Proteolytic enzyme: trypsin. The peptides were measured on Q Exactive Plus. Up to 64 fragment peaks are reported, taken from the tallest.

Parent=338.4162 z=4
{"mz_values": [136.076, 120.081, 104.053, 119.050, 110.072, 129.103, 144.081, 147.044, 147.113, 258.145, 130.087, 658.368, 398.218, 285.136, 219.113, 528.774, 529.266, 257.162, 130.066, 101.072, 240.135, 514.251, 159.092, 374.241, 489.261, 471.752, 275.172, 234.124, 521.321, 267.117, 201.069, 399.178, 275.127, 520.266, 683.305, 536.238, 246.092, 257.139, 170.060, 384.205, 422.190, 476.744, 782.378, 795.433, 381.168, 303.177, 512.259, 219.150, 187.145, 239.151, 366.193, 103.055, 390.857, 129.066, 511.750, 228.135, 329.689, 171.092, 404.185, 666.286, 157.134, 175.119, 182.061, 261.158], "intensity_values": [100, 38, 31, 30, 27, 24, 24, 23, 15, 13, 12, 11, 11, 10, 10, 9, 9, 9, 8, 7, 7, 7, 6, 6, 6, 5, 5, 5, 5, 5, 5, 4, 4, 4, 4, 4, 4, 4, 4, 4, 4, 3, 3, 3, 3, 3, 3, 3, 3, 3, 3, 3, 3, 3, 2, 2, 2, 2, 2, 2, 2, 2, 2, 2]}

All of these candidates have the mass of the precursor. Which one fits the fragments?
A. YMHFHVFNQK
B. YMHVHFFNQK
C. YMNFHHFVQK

Best fit: C
Matching b and y ions: 4 for A, 3 for B and 10 for C.

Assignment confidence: confident
Assignments: y1+ at 147.113, y2+ at 275.172, y3+ at 374.241, y4++ at 261.158, y5+ at 658.368, y5++ at 329.689, y6+ at 795.433, y6++ at 398.218, y7++ at 471.752, y8++ at 528.774, y1-H2O+ at 129.103, y1-NH3+ at 130.087, y2-H2O+ at 257.162, y2-NH3+ at 258.145, a2+ at 267.117, int(VQ) at 228.135, int(MN) at 246.092, int(FH-CO) at 257.139, int(HH) at 275.127, int(FH) at 285.136, int(HFV) at 384.205, int(NFH) at 399.178, int(NFHH) at 536.238, imm. Q at 101.072, imm. M at 104.053, imm. H at 110.072, imm. F at 120.081, imm. Y at 136.076